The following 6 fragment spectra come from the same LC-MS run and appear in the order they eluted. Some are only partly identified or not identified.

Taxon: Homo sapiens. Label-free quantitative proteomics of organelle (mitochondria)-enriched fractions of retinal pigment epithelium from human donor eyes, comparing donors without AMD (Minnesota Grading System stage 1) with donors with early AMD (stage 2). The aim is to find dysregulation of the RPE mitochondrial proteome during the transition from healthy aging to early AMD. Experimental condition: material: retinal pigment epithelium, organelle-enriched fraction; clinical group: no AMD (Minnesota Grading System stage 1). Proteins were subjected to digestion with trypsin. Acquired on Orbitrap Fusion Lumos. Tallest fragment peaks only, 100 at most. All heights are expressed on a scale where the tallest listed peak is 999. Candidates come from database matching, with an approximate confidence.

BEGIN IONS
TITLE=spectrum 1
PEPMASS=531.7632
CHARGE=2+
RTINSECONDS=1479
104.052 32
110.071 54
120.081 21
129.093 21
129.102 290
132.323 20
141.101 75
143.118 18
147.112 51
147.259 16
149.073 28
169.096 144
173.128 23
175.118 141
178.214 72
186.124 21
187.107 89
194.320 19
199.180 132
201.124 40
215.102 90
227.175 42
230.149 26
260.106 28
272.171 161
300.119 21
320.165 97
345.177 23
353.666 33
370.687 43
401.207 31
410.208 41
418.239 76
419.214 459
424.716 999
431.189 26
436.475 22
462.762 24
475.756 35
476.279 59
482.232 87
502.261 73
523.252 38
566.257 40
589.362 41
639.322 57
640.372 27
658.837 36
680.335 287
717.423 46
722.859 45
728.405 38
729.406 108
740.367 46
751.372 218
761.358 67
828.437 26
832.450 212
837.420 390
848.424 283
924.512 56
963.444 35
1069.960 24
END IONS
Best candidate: VDPAFDKDR 0.99
Elemental formula: C46H71N13O16
Monoisotopic mass: 1061.5142 Da
Cleavages seen: 6 of 8
Protein: Mitochondrial import inner membrane translocase subunit TIM44 (TIMM44, O43615)
Neutral mass: 1061.512 Da
Explained peaks:
y1: 175.118
y3: 418.239
y5: 680.335
y6: 751.372
y7: 848.424
y7 2+: 424.716
y8: 963.444
y8 2+: 482.232
b2: 215.102
a2: 187.107
precursor-NH3 2+: 523.252
internal-PA-CO: 141.101
internal-PA: 169.096
internal-DPAF: 431.189
imm. F: 120.081

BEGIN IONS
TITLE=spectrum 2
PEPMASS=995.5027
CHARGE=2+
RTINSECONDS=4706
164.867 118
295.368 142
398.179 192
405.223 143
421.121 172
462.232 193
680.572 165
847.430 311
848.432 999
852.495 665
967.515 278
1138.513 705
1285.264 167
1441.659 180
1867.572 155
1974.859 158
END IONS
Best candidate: RFEIEYQGDPELQPIR 0.60
Neutral mass: 1988.991 Da
Explained peaks:
y7: 852.495
y8: 967.515
b9: 1138.513
a3: 405.223

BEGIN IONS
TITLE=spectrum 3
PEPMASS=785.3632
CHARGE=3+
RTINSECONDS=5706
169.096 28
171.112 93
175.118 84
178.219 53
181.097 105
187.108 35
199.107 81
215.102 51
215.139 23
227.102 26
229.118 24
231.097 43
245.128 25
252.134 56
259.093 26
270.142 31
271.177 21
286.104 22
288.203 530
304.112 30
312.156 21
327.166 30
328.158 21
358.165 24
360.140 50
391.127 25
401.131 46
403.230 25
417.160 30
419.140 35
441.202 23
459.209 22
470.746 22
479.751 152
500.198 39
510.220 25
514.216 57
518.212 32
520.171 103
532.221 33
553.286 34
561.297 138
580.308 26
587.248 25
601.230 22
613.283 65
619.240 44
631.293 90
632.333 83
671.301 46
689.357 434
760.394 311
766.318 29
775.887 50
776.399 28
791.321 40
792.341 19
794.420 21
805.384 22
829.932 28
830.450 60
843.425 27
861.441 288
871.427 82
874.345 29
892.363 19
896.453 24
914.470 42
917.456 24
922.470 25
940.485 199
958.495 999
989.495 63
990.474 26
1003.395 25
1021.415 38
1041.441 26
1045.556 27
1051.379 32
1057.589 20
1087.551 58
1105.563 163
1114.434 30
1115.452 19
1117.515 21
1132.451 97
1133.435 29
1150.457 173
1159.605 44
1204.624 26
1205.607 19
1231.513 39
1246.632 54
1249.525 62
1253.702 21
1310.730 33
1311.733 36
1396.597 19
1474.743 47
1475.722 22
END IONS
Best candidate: VDSDTLC(cam)TEEVFPTAGAGTDLR 0.99
Elemental formula: C98H156N26O39S
Monoisotopic mass: 2353.0744 Da
Cleavages seen: 18 of 21
Protein: NADH-ubiquinone oxidoreductase 75 kDa subunit, mitochondrial (NDUFS1, P28331)
Neutral mass: 2353.068 Da
Explained peaks:
y1: 175.118
y2: 288.203
y3: 403.230
y5: 561.297
y6: 632.333
y7: 689.357
y8: 760.394
y9: 861.441
y10: 958.495
y10 2+: 479.751
y11: 1105.563
y11 2+: 553.286
y12: 1204.624
b2: 215.102
b4: 417.160
b5: 518.212
b6: 631.293
b7: 791.321
b8: 892.363
b9: 1021.415
b10: 1150.457
b11: 1249.525
b12: 1396.597
y2-NH3: 271.177
y9-H2O: 843.425
y10-H2O: 940.485
y10-H2O 2+: 470.746
y11-H2O: 1087.551
b5-H2O: 500.198
b6-H2O: 613.283
b9-H2O: 1003.395
b10-H2O: 1132.451
b11-H2O: 1231.513
a2: 187.108
internal-PT-CO: 171.112
internal-PT-H2O: 181.097
internal-PT: 199.107
internal-TL: 215.139
internal-EV: 229.118
internal-TE: 231.097
internal-FP: 245.128
internal-PTA-H2O: 252.134
internal-EE: 259.093
internal-PTA: 270.142
internal-SDT-H2O: 286.104
internal-SDT: 304.112
internal-PTAG: 327.166
internal-TEE: 360.140
internal-C(cam)TE: 391.127
internal-DSDT: 419.140
internal-TEEV: 459.209
internal-C(cam)TEE: 520.171
Likely interfering peptide: GGEDGPAIAIDLSGINETNDLKR, 3+, precursor 785.73. Ions: y8 989.495, y10 1159.605, y11 1246.632, y13 1474.743

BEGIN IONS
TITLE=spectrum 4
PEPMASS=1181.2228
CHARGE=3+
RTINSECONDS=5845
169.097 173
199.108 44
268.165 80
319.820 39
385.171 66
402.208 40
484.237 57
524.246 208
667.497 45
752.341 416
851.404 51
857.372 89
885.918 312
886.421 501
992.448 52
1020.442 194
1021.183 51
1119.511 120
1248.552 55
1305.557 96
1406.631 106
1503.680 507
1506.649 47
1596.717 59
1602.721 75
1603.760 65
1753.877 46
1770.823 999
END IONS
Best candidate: MFPTFQVKLFGMDPMADYMLLMDFVPVDDK 0.45; or M(ox)C(cam)GAPSATQPATAETQHIADQVRSQLEEKENK 0.10
The evidence is split between these peptides.
Neutral mass: 3540.647 Da
Explained peaks under the best match:
y15 2+: 886.421
b6: 752.341
b7: 851.404
b15: 1770.823
b15 2+: 885.918
y9-H2O 2+: 524.246
internal-PT: 199.108

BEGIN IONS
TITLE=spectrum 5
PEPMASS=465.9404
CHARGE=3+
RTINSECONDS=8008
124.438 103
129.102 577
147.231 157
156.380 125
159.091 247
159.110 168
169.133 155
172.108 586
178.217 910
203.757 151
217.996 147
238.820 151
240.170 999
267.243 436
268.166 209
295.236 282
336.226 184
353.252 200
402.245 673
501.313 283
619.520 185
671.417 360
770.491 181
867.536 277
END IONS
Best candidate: GVSVWPVGLVGGLR 0.90
Elemental formula: C65H106N18O16
Monoisotopic mass: 1394.8034 Da
Cleavages seen: 5 of 13
Protein: Galactosylgalactosylxylosylprotein 3-beta-glucuronosyltransferase 3 (B3GAT3, O94766)
Neutral mass: 1394.799 Da
Explained peaks:
y4: 402.245
y5: 501.313
y7: 671.417
y8: 770.491
y9: 867.536
a2: 129.102
imm. W: 159.091

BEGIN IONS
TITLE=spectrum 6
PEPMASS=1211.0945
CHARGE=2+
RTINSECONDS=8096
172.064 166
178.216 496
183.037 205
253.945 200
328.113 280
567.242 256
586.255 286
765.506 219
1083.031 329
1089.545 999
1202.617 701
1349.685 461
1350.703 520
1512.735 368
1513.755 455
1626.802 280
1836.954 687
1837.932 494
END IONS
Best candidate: EKPDDPLNYFLGGC(cam)AGGLTLGAR 0.90
Elemental formula: C106H165N29O34S
Monoisotopic mass: 2420.1794 Da
Cleavages seen: 6 of 22
Protein: NADH dehydrogenase [ubiquinone] 1 alpha subcomplex subunit 11 (NDUFA11, Q86Y39)
Neutral mass: 2420.174 Da
Explained peaks:
y12: 1089.545
y13: 1202.617
y14: 1349.685
y15: 1512.735
y16: 1626.802
y18: 1836.954
b5-H2O: 567.242
internal-PDD: 328.113